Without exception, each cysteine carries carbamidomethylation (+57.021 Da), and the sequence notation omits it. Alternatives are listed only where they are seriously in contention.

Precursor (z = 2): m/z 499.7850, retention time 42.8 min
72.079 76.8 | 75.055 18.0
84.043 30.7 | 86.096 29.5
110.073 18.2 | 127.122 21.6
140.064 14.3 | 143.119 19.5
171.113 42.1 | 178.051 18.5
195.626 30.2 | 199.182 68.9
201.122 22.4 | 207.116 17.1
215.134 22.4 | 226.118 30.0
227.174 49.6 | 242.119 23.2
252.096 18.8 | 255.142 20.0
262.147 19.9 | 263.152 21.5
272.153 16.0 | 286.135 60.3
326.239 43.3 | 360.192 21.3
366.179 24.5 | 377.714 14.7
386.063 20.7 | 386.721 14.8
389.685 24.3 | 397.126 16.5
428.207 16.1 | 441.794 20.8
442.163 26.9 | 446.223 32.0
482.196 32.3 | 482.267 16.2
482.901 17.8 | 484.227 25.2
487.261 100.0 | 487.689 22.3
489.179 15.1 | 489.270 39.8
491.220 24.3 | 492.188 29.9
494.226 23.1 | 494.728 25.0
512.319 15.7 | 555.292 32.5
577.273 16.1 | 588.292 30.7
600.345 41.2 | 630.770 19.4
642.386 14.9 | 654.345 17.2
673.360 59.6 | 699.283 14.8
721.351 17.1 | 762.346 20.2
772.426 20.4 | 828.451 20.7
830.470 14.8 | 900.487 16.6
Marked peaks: 72.079 imm(V), 84.043 imm(Q-17), 86.096 imm(L/I), 143.119 a2, 171.113 b2, 262.147 y2, 286.135 b3, 487.261 y4, 600.345 y5, 828.451 y7
What it could be:
* VADLLPQSR: almost certain
Modified residues: none | Formula: C43H75N13O14 | Calculated mass: 997.5556 Da | Precursor error: -0.2 ppm | Share of listed intensity explained: 25% | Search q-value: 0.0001 | Source protein: DNA-directed RNA polymerase subunit Rpo4 (rpoF, I3R876) | Location: 80-88 | Measured neutral mass: 997.555 Da

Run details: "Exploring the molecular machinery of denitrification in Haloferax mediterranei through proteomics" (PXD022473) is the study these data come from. The biological source of the sample is Haloferax mediterranei ATCC 33500. Experimental condition: strain: R-4 (ATCC 33500); material: membrane fraction (detergent micelles); genotype: wild type; treatment: anaerobic with 50 mM nitrate (denitrifying); time: 6 days anaerobic incubation; medium: 20% salt water with 0.5% yeast extract; extract: Triton X-100 solubilised membrane proteins; method: reversed-phase peptide LC, positive ESI QTOF, Auto MS/MS. The protease used was trypsin. Fragmentation mode: CID.